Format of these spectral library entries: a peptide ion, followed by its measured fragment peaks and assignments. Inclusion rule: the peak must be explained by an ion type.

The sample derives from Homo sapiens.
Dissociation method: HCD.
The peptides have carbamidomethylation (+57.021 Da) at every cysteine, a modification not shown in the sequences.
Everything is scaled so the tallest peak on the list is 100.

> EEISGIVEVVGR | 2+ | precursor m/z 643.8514
658.388[100] = y6
915.525[68] = y9
259.092[45] = b2
828.493[41] = y8
559.320[41] = y5
430.277[28] = y4
241.082[28] = b2-H2O
231.097[25] = a2
354.165[19] = b3-H2O
232.140[17] = y2
771.475[17] = y7
331.208[16] = y3
1028.610[16] = y10
175.119[14] = y1
498.220[11] = b5-H2O
258.145[10] = internal ISG
201.123[10] = internal IS
441.196[8] = b4-H2O
240.134[6] = internal ISG-H2O
173.128[6] = internal IS-CO
158.092[5] = y1-NH3
541.311[5] = y5-H2O
183.113[5] = internal IS-H2O
328.186[4] = internal VEV
215.114[4] = y2-NH3
229.119[3] = internal VE
372.175[2] = b3
611.306[2] = b6-H2O
314.182[2] = y3-NH3
641.357[2] = y6-NH3
145.062[2] = internal SG
897.522[2] = y9-H2O
516.229[2] = b5
357.212[2] = internal SGIV
Confidence: 99%

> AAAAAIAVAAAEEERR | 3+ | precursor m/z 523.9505
143.082[100] = b2
714.383[91] = y14++
115.087[90] = a2
643.349[87] = y12++
214.119[80] = b3
551.287[68] = y10++
678.866[61] = y13++
102.056[61] = immonium E
607.830[53] = y11++
515.764[33] = y9++
175.119[27] = y1
256.166[25] = internal AAI
285.156[23] = b4
331.220[17] = y2
914.429[16] = y8-NH3
466.234[8] = y8++
327.203[8] = internal AAAI
1084.539[7] = y10-NH3
257.162[7] = a4
931.453[7] = y8
749.907[6] = y15++
Confidence: 99%